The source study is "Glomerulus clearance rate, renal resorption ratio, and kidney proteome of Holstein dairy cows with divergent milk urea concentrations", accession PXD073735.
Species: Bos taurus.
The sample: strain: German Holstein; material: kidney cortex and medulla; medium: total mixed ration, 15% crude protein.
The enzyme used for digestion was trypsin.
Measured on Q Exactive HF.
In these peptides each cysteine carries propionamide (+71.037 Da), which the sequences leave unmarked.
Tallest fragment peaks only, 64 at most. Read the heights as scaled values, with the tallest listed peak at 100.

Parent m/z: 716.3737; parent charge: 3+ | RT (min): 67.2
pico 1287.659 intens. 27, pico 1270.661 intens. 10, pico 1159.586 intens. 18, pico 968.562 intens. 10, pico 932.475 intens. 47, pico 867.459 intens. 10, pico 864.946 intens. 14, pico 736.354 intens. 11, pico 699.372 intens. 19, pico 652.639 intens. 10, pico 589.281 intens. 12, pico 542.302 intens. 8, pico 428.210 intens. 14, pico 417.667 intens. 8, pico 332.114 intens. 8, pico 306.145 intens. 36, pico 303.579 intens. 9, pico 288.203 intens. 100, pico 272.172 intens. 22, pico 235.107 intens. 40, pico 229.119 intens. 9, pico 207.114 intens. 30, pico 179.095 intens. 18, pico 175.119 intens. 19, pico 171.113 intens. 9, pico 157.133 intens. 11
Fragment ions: 932.475 (y7); 235.107 (b2); 306.145 (b3); 207.114 (a2); 1287.659 (y11); 175.119 (y1); 864.946 (y16^2+); 589.281 (y4); 736.354 (y5); 171.113 (int GL)
Match: AYAISGPTVQGGLPVFHW(+3.99)SR
Match probability: 40%
Could also be: anything else (60%)